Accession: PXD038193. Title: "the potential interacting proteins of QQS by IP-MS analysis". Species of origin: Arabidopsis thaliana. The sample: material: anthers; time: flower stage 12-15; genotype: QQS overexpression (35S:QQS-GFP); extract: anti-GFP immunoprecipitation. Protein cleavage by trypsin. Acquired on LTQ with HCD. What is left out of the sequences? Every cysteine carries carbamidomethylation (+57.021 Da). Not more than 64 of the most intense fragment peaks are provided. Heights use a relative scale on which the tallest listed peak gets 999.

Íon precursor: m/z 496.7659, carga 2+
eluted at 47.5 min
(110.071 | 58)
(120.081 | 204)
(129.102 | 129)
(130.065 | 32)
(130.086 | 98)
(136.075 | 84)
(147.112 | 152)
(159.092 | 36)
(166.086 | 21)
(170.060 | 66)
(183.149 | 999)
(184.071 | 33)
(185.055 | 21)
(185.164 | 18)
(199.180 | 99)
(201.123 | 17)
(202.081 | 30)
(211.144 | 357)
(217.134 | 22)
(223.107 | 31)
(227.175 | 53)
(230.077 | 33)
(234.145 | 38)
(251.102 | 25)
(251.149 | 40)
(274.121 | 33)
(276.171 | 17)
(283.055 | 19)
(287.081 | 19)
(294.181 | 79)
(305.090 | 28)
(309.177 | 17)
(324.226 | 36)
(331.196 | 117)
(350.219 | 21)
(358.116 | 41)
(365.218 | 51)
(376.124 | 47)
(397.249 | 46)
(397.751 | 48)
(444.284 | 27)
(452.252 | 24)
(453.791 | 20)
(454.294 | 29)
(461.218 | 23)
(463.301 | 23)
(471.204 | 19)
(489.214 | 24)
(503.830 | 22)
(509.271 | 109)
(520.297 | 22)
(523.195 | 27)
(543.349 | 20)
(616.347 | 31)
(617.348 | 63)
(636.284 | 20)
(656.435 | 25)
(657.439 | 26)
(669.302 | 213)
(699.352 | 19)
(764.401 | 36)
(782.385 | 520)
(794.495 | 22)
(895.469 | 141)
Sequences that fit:
1) PILCGSAFK: 0.99
Modifications: only the fixed ones; Formula: C45H73N11O12S; Error: +1.2 ppm; Bonds covered: 8 of 8; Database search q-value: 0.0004; Measured neutral mass: 991.517 Da; Termini: one end was not made by the enzyme
Assigned peaks:
immonium F 120.081
y1-H2O 129.102
y1-NH3 130.086
y1 147.112
a2 183.149
int IL-CO 199.180
b2 211.144
int IL 227.175
int LC 274.121
y2-H2O 276.171
int CGS-H2O 287.081
y2 294.181
int CGS 305.090
b3 324.226
y3 365.218
y4 452.252
y5 509.271
y6 669.302
b7 699.352
y7 782.385
y8 895.469